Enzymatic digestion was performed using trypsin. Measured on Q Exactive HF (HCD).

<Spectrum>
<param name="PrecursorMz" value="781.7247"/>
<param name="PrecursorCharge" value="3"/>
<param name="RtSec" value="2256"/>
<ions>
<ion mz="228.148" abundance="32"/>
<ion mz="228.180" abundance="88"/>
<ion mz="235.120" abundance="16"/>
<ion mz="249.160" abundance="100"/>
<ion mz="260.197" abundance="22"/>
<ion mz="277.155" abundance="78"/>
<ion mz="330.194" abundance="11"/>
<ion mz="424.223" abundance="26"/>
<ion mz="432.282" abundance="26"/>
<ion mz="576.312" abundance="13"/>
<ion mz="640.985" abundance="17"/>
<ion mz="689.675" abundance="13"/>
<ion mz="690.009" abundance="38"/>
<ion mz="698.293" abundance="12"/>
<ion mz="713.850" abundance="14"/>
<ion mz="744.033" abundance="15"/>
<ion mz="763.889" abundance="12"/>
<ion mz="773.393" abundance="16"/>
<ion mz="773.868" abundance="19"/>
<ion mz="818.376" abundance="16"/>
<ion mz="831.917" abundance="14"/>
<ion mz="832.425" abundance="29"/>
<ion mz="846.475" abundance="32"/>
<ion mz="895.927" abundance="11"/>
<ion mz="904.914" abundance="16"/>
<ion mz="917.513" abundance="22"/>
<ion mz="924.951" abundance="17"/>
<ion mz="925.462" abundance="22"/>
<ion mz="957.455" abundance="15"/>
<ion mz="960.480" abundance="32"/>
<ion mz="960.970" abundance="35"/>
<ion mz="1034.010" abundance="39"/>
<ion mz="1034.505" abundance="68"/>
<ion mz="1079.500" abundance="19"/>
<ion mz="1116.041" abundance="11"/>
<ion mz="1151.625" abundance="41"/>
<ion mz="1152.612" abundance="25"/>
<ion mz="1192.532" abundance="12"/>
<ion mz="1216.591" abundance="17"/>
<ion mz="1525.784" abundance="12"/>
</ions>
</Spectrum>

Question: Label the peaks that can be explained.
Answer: 235.120 -> internal PH; 249.160 -> a(2); 260.197 -> y(2); 277.155 -> b(2); 424.223 -> b(3); 432.282 -> y(4); 576.312 -> y(10)²⁺; 689.675 -> y(18)³⁺; 744.033 -> y(19)³⁺; 818.376 -> b(7); 831.917 -> y(14)²⁺; 846.475 -> y(7); 917.513 -> y(8); 924.951 -> y(16)²⁺; 960.480 -> y(17)²⁺; 1034.010 -> y(18)²⁺; 1034.505 -> y(18)²⁺ iso1; 1151.625 -> y(10); 1192.532 -> b(10); 1525.784 -> y(13)

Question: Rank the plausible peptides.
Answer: IYFAGEHTC(cam)LPHAWIDTAIK
Confidence: 0.99